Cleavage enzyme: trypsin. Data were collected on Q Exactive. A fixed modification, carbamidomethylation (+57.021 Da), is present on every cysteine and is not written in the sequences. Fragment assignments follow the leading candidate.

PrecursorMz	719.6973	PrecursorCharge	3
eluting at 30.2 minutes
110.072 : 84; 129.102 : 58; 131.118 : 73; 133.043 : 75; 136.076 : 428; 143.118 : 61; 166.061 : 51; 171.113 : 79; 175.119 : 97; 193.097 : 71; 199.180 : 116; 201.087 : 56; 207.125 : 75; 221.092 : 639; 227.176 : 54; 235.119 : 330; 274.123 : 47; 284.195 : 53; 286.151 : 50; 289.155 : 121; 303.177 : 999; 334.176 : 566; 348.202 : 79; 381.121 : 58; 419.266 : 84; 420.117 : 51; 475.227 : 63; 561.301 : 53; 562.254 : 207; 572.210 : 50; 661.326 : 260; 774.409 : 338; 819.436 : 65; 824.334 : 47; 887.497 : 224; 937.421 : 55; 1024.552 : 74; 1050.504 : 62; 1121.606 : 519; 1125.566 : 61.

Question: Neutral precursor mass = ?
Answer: M = (m/z − 1.00728) × 3 = 2156.070 Da.

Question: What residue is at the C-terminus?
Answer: R, that is, arginine.

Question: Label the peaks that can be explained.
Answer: 175.119 y1, 303.177 y2, 475.227 y4, 562.254 y5, 661.326 y6, 774.409 y7, 887.497 y8, 1024.552 y9, 1121.606 y10, 561.301 y10++, 221.092 b2, 334.176 b3, 286.151 y2-NH3, 193.097 a2, 143.118 internal GL-CO, 171.113 internal GL, 199.180 internal LL-CO, 207.125 internal PH-CO, 227.176 internal LL, 235.119 internal PH, 274.123 internal LC, 284.195 internal GLL, 348.202 internal LPH, 420.117 internal CGSD, 110.072 Imm-H, 133.043 Imm-C(cam), 136.076 Imm-Y

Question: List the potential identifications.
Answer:
1. YGLLCGSDGLPHLIVSGDQR (99%)